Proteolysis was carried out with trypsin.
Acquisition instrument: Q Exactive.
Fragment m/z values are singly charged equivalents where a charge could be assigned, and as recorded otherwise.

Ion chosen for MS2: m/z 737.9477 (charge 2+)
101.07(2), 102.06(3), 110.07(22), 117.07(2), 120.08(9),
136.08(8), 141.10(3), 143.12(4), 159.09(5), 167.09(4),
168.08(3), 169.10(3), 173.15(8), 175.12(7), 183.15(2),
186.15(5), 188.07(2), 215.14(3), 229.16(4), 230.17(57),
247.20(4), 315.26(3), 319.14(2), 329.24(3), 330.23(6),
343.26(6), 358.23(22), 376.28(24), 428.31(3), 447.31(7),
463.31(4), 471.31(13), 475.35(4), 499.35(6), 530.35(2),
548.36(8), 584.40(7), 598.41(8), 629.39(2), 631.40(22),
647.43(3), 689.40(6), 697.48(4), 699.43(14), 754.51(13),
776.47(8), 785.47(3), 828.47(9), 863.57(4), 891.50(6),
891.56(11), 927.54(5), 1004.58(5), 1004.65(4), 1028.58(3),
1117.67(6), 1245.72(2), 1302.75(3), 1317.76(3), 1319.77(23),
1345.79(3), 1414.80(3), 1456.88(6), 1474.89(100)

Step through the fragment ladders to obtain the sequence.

The precursor, m/z 737.9477 with charge state 2+, has neutral mass 1473.881 Da.

Stepping through the y ions from the C-terminus, beginning from water plus a proton (19.018):
y1 376.28: +357.26 = K(+229.16)
y2 447.31: +71.03 = A
y3 548.36: +101.05 = T
y4 647.43: +99.07 = V
y5 776.47: +129.04 = E
y6 891.50: +115.03 = D
y7 1004.58: +113.08 = L/I
y8 1117.67: +113.09 = L/I
Between the last y ion and the whole peptide (MH+): 357.22 = Q with the terminal +229.16

b series, read from the N-terminus, starting from a proton (1.007):
b1 358.23: +357.22 = Q with the terminal +229.16
b2 471.31: +113.08 = L/I
b3 584.40: +113.09 = L/I
b4 699.43: +115.03 = D
b5 828.47: +129.04 = E
b6 927.54: +99.07 = V
b7 1028.58: +101.04 = T
Remainder from the last b ion to MH+ minus water: 428.30 = perhaps A + K(+229.16) (order unknown)

Answer: the peptide is (tmt)-QLIDEVTAK(tmt), with calculated mass 1473.881 Da. These steps cannot tell L from I.

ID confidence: 99%
Fragment assignments: {"precursor+": 1474.89, "intact tag": 230.17, "y1+": 376.28, "b1+": 358.23, "b4+": 699.43, "b2+": 471.31, "b5+": 828.47, "y3+": 548.36, "y5+": 776.47, "b3+": 584.40, "y2+": 447.31, "y6+": 891.50, "y8+": 1117.67, "a1+": 330.23, "y7+": 1004.58, "b6+": 927.54, "y4+": 647.43, "b7+": 1028.58, "Imm-E": 102.06, "Imm-Q": 101.07, "y3-H2O+": 530.35}